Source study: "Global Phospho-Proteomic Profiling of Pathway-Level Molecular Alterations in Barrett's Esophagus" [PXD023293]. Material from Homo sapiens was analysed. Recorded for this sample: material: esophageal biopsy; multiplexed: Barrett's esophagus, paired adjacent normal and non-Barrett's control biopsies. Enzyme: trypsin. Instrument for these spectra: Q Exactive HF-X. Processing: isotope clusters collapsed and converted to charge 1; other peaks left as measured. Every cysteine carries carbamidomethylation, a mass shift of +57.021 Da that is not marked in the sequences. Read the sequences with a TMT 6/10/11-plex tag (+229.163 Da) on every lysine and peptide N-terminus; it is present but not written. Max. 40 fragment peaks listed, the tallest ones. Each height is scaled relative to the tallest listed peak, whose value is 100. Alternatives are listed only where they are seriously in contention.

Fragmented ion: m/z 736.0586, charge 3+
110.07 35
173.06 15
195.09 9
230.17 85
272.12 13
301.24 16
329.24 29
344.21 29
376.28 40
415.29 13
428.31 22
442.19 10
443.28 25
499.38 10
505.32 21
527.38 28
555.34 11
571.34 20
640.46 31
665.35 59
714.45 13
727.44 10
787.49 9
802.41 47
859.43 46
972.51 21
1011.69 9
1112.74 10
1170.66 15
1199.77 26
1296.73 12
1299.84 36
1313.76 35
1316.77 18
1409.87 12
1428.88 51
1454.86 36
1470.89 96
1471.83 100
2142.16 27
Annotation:
- y1 +K, 376.28
- y2 +E, 505.32
- y3 +C, 665.35
- y4 +H, 802.41
- y5 +G, 859.43
- y6 +L, 972.51
- b1 +V, 329.24
- b2 +V, 428.31
- b3 +V, 527.38
- b4 +L, 640.46
- b5 +M(+15.99), 787.49
- b10-CH4SO, 1170.66
- a1, 301.24
- a3, 499.38
- immonium H, 110.07
- intact tag, 230.17
Peptide: VVVLM(+15.99)GSTSDLGHCEK (0.99)
Modifications: oxidation on M5 | Formula: C88[13C]8H162N22[15N]2O30S2 | Calculated monoisotopic mass: 2205.1539 Da | Bond coverage: 11 of 15 | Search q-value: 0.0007 | Protein: Bifunctional phosphoribosylaminoimidazole carboxylase/phosphoribosylaminoimidazole succinocarboxamide synthetase (PAICS, P22234) | Protein's organism: Homo sapiens | Precursor neutral mass: 2205.154 Da